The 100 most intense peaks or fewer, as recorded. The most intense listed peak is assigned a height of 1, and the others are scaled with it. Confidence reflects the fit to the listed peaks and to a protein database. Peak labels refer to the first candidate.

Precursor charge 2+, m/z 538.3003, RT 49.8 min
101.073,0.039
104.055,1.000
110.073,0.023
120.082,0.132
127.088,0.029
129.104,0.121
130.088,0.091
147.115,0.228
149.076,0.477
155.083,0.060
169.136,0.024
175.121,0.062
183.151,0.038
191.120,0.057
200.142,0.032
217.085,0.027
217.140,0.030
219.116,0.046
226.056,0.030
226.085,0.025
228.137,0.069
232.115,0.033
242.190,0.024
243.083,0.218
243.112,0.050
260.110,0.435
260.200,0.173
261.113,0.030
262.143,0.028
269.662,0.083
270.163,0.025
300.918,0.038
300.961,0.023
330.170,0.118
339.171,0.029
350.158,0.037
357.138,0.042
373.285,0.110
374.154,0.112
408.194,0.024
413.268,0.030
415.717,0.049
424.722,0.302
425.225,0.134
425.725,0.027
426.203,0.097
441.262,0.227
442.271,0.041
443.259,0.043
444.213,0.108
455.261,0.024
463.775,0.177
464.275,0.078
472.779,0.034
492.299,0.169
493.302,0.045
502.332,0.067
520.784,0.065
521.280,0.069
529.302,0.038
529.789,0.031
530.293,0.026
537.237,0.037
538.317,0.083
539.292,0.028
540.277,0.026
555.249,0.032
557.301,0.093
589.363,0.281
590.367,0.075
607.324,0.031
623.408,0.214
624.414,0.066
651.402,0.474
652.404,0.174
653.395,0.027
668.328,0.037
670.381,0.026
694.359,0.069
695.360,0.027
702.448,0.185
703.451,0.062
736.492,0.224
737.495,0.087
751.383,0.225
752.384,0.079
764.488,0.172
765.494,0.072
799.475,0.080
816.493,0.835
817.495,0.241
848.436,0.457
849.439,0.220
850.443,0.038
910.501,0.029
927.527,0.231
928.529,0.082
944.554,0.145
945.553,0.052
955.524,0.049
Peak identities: 147.12 [y1], 260.20 [y2], 373.29 [y3], 502.33 [y4], 589.36 [y5], 702.45 [y6], 816.49 [y7], 944.55 [y8], 472.78 [y8²⁺], 260.11 [b2], 374.15 [b3], 129.10 [y1-H2O], 130.09 [y1-NH3], 242.19 [y2-H2O], 927.53 [y8-NH3], 463.78 [y8-H2O²⁺], 243.08 [b2-NH3], 232.12 [a2], 529.79 [prec-NH3²⁺], 200.14 [internal NL-CO], 217.09 [internal SE], 228.14 [internal NL], 243.11 [internal QN], 330.17 [internal LSE], 443.26 [internal LSEI], 444.21 [internal NLSE], 101.07 [Imm-Q], 104.06 [Imm-M], 261.11 [b2 isotope], 464.28 [y8-H2O²⁺ isotope], 530.29 [prec-NH3²⁺ isotope], 590.37 [y5 isotope], 703.45 [y6 isotope], 817.50 [y7 isotope], 928.53 [y8-NH3 isotope], 945.55 [y8 isotope]
Possible sequences:
1. MQNLSEILK [99%]
Theoretical neutral mass: 1074.5743 Da | Precursor mass error: +10.9 ppm | Share of listed intensity explained: 49%

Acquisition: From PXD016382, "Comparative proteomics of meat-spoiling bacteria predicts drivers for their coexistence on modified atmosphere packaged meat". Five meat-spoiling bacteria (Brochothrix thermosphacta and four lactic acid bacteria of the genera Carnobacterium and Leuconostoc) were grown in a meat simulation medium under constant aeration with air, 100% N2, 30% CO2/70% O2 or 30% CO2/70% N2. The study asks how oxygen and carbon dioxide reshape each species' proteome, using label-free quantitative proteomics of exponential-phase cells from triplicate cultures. Proteins were digested with trypsin. Instrument = Q Exactive HF-X; fragmentation = HCD.